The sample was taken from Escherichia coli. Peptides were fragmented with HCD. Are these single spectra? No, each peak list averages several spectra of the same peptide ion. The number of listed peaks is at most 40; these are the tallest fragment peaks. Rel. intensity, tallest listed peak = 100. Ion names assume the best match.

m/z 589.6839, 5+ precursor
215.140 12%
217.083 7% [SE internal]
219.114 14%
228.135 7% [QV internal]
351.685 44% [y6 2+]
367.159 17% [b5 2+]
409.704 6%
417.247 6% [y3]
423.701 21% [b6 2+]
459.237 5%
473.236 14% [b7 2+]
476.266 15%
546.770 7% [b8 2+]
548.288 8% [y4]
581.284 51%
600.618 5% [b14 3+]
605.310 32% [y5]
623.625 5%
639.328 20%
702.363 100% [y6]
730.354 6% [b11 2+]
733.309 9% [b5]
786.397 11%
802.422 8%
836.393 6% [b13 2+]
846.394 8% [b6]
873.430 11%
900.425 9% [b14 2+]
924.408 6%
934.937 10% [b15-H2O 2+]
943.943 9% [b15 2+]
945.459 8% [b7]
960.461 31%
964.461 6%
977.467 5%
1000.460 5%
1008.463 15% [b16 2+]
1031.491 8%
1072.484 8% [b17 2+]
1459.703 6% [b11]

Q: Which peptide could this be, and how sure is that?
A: M(+15.99)RHYEIVFMVHPDQSEQVPGMIER [0.99]

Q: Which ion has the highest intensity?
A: The peak at m/z 702.363 comes from y6, that is, the last 6 residues (PGMIER), charge 1+.

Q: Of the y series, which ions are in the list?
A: y3, y4, y5 and y6.

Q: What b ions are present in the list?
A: b5, b6, b7, b8, b11, b13, b14, b15, b16 and b17.

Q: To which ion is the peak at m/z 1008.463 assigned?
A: That peak, m/z 1008.463, is b16 2+: the first 16 residues (MRHYEIVFMVHPDQSE), charge 2+.